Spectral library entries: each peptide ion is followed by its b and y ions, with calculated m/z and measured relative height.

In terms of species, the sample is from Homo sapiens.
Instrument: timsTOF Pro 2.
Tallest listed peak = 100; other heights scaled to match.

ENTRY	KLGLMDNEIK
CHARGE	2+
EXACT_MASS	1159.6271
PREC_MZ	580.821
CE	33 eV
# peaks
> (1032.539,33.3%) = y9
> (919.455,100.0%) = y8
> (901.445,28.2%) = b8
> (862.434,18.6%) = y7
> (772.402,51.9%) = b7
> (749.350,27.6%) = y6
> (658.359,6.4%) = b6
> (618.309,32.1%) = y5
> (543.332,46.8%) = b5
> (503.282,27.6%) = y4
> (412.292,6.4%) = b4
> (389.239,12.8%) = y3
> (260.197,14.7%) = y2
> (242.186,34.6%) = b2
END

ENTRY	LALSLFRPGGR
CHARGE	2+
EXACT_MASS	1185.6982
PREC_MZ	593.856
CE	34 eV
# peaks
> (889.500,10.8%) = y8
> (802.468,59.1%) = y7
> (801.498,23.7%) = b7
> (689.384,25.8%) = y6
> (386.215,100.0%) = y4
> (385.245,32.3%) = b4
> (298.213,92.5%) = b3
END

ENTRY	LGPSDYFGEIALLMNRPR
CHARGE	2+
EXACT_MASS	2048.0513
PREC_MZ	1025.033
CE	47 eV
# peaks
> (1150.542,37.1%) = b11
> (1079.504,51.4%) = b10
> (966.420,82.9%) = b9
> (786.440,82.9%) = y6
> (673.356,42.8%) = y5
> (272.172,100.0%) = y2
> (268.166,32.9%) = b3
END

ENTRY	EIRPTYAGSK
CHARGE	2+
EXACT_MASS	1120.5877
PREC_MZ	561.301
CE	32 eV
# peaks
> (975.489,21.6%) = b9
> (888.457,74.5%) = b8
> (831.436,86.3%) = b7
> (760.399,100.0%) = b6
> (723.367,97.1%) = y7
> (626.314,21.6%) = y6
> (597.336,25.5%) = b5
> (399.235,54.9%) = b3
> (291.166,11.8%) = y3
END